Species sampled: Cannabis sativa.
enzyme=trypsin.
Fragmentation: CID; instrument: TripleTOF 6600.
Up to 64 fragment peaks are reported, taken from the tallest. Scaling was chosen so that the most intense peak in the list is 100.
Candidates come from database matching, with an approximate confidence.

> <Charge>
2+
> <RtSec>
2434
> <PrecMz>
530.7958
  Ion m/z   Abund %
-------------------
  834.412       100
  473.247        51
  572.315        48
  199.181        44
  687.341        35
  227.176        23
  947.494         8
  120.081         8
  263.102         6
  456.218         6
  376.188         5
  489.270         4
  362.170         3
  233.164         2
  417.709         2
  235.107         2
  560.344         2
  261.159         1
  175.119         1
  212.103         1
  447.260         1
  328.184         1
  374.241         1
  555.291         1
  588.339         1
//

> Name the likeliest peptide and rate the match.
1. LLFDVPNSR 0.99

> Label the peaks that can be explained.
175.12 (y(1)), 473.25 (y(4)), 572.32 (y(5)), 687.34 (y(6)), 834.41 (y(7)), 417.71 (y(7)++), 947.49 (y(8)), 227.18 (b(2)), 374.24 (b(3)), 489.27 (b(4)), 588.34 (b(5)), 456.22 (y(4)-NH3), 555.29 (y(5)-NH3), 199.18 (a(2)), 560.34 (a(5)), 212.10 (internal PN), 233.16 (internal LF-CO), 235.11 (internal FD-CO), 261.16 (internal LF), 263.10 (internal FD), 362.17 (internal FDV), 376.19 (internal LFD), 120.08 (Imm-F)

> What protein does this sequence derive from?
Peptidase A1 domain-containing protein (LOC115705455, A0A803NSL1), residues 421 to 429; the same sequence is also encoded elsewhere (other genes: 1).

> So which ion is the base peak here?
It is y(7) at m/z 834.412: the last 7 residues (FDVPNSR), charge 1+.